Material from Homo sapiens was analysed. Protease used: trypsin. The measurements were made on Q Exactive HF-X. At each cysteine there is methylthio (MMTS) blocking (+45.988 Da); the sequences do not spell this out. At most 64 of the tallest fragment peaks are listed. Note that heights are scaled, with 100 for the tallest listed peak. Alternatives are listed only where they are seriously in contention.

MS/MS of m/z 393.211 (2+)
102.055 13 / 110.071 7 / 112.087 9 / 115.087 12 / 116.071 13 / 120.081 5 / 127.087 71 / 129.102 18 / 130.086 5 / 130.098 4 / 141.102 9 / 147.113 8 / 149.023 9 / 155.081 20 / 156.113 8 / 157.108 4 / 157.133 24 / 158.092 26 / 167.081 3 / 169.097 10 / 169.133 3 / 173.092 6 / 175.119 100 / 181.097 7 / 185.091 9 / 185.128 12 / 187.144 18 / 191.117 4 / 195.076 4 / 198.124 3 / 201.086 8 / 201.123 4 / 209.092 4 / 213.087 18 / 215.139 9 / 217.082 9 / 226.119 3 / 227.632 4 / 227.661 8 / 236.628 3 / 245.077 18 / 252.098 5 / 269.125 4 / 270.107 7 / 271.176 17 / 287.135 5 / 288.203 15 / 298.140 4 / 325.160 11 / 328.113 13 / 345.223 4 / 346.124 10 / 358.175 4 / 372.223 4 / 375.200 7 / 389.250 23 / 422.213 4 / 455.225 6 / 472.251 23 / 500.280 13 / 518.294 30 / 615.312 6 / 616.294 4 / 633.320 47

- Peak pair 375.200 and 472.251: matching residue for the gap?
  The peaks are 97.051 apart, matching proline (P) with residue mass 97.053.

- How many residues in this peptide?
  7 amino acid residues.

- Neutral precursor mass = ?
  Take the m/z, subtract 1.00728, multiply what remains by 2, and you get 784.407 Da.

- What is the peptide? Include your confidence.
  LAEPAER (fairly high, 90%)

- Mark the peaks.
  m/z 102.06: Imm-E
m/z 112.09: Imm-R-NH3
m/z 157.11: y_1-H2O
m/z 157.13: a_2
m/z 158.09: y_1-NH3
m/z 175.12: y_1
m/z 185.13: b_2
m/z 236.63: y_4^2
m/z 287.14: y_2-NH3
m/z 298.14: int(AEP)
m/z 358.18: y_3-NH3
m/z 375.20: y_3
m/z 455.23: y_4-NH3
m/z 472.25: y_4

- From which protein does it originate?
  La-related protein 4B (LARP4B, Q92615), residues 686 to 692; number of other genes with the same peptide: 1.

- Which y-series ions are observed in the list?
  y1, y3 and y4.

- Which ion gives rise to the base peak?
  At m/z 175.119 the ion is y_1, which denotes the last residue (R), charge 1+.